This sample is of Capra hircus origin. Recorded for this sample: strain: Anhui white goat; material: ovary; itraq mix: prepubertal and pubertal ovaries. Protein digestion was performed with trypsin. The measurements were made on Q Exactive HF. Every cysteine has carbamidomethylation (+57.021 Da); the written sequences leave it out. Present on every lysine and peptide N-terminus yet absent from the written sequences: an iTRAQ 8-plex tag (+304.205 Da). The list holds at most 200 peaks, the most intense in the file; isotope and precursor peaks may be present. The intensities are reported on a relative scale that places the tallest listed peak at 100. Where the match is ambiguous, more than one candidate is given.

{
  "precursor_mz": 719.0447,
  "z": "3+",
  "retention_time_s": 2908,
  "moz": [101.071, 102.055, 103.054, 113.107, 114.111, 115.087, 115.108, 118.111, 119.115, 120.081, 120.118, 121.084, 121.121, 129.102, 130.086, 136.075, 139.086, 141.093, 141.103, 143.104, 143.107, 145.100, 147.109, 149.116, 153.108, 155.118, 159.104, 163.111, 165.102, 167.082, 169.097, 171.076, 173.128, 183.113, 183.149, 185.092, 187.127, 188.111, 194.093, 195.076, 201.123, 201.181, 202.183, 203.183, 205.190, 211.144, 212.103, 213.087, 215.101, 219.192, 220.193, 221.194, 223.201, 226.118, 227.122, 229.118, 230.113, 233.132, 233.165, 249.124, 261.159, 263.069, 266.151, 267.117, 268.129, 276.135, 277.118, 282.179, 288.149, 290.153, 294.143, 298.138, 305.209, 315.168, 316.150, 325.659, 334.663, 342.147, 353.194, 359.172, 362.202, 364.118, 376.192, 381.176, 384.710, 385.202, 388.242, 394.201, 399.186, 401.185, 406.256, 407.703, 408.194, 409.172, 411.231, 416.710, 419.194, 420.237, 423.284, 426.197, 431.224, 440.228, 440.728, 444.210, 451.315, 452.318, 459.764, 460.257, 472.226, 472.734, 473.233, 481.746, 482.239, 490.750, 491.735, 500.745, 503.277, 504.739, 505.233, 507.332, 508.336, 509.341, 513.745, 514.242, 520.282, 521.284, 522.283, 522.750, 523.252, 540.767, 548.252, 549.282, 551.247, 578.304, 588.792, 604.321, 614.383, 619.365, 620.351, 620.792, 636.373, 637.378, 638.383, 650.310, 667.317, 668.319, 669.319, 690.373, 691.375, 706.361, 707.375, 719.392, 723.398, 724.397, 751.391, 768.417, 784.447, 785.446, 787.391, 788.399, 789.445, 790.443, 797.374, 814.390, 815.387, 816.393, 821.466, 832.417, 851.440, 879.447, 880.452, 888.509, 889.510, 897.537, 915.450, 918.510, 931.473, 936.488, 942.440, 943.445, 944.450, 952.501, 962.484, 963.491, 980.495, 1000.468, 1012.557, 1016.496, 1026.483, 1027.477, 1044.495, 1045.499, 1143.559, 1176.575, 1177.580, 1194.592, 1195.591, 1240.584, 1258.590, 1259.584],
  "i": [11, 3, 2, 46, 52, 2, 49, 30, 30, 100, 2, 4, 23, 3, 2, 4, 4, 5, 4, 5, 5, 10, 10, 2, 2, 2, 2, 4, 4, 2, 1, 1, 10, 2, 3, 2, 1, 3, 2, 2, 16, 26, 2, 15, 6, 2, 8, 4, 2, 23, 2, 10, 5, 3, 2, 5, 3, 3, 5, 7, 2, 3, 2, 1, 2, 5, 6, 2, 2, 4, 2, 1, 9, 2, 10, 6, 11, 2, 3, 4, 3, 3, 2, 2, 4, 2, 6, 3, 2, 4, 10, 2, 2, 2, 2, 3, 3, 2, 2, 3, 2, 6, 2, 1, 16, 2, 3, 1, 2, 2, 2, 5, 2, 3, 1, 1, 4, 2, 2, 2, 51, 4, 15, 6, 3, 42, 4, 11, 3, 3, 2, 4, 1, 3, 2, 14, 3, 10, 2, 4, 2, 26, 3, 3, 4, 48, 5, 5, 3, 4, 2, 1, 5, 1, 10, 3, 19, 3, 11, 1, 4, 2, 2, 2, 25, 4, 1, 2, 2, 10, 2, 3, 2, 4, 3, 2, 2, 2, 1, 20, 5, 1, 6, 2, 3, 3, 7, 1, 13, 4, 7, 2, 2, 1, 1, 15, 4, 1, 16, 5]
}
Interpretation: TDM(+15.99)FQTVDLFEGK (firm)
Theoretical neutral mass: 2154.1128 Da; Precursor error: -0.3 ppm; Observed mass: 2154.112 Da; Residues whose order the peaks leave open: none
Interpreted peaks: 451.315 y1, 508.336 y2, 637.378 y3, 784.447 y4, 897.537 y5, 1012.557 y6, 406.256 b1, 521.284 b2, 668.319 b3, 815.387 b4, 943.445 b5, 1044.495 b6, 1143.559 b7, 1258.590 b8, 619.365 y3-H2O, 620.351 y3-NH3, 503.277 b2-H2O, 604.321 b3-CH4SO, 650.310 b3-H2O, 751.391 b4-CH4SO, 797.374 b4-H2O, 879.447 b5-CH4SO, 980.495 b6-CH4SO, 1026.483 b6-H2O, 1194.592 b8-CH4SO, 1240.584 b8-H2O, 787.391 a4, 915.450 a5, 1016.496 a6, 298.138 int(TVD-H2O), 316.150 int(TVD), 101.071 imm(Q), 102.055 imm(E), 305.209 cleaved tag, 113.107 reporter, 114.111 reporter, 115.108 reporter, 118.111 reporter, 119.115 reporter, 120.118 reporter, 121.121 reporter, 452.318 y1 isotope, 509.341 y2 isotope, 522.283 b2 isotope, 638.383 y3 isotope, 669.319 b3 isotope, 785.446 y4 isotope, 788.399 a4 isotope, 816.393 b4 isotope, 880.452 b5-CH4SO isotope, 944.450 b5 isotope, 1027.477 b6-H2O isotope, 1045.499 b6 isotope, 1195.591 b8-CH4SO isotope, 1259.584 b8 isotope